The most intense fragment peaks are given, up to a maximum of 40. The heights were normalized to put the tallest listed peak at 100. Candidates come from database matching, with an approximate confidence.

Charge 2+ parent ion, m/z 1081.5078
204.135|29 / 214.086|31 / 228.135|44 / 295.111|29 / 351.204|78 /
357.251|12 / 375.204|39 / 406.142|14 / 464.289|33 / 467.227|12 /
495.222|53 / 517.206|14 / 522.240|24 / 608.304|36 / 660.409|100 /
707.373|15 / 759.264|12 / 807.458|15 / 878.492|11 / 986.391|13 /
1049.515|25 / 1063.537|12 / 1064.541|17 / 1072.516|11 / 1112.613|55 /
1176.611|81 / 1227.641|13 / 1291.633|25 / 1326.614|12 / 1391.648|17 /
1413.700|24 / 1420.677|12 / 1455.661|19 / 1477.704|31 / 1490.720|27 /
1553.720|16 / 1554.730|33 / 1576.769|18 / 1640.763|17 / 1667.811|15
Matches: {"VQFM[Oxidation]YGEDPSNAM[Oxidation]PVIFGK": 0.99}
Calculated monoisotopic mass: 2160.9860 Da
Mass error: +7.0 ppm
Neutral mass: 2161.001 Da
Labelled peaks: y2 204.135; b2 228.135; int FM[Oxidation] 295.111; y3 351.204; b3 375.204; y4 464.289; int PSNAM[Oxidation] 517.206; b4 522.240; y6 660.409; b8 986.391; y11-64 1112.613; y11 1176.611; y12-64 1227.641; y12 1291.633; y14-64 1413.700; y13 1420.677; y14 1477.704; y15-64 1576.769; y15 1640.763

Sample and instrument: Sample from Homo sapiens. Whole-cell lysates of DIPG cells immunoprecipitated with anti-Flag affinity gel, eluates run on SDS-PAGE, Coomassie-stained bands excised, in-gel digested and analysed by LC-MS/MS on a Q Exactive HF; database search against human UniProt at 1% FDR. Conditions of this sample: material: anti-Flag immunoprecipitate from whole-cell lysate; extract: Flag affinity pull-down, SDS-PAGE gel bands. The peptides result from digestion with trypsin. Fragmentation was carried out by HCD, with Q Exactive HF as the instrument.